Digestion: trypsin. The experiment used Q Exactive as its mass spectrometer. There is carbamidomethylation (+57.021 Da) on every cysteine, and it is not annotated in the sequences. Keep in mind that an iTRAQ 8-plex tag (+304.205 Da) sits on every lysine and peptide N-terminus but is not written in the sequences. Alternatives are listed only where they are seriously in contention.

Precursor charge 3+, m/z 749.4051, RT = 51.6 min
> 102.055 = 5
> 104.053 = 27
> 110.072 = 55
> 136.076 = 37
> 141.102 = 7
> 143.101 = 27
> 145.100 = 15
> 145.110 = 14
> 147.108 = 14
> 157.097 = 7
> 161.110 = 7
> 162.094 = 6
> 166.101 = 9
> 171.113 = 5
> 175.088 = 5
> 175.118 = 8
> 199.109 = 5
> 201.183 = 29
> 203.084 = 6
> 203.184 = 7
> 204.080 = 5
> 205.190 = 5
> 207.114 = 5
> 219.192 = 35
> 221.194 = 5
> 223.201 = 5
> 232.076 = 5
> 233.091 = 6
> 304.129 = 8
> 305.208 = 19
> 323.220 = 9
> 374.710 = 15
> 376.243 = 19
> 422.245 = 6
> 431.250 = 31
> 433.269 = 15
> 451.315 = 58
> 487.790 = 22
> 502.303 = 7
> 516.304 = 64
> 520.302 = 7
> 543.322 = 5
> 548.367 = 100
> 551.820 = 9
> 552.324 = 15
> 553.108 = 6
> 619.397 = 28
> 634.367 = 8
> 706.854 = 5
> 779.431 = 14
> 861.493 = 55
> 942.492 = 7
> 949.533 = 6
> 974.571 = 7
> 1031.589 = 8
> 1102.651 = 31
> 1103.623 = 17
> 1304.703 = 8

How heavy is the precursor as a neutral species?
It is 2245.193 Da, since (m/z − 1.00728) × 3 gives that value.

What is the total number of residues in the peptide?
16 residues long.

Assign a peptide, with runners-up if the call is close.
AGSVELLGAMAYCAPK [very strong]

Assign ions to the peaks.
102.055,Imm-E
104.053,Imm-M
136.076,Imm-Y
171.113,internal LG
175.088,internal AM-CO
203.084,internal AM
305.208,whole tag
376.243,b(1)
433.269,b(2)
451.315,y(1)
520.302,b(3)
548.367,y(2)
619.397,y(3)
779.431,y(4)
861.493,b(6)
942.492,y(5)
974.571,b(7)
1031.589,b(8)
1102.651,b(9)
1304.703,b(11)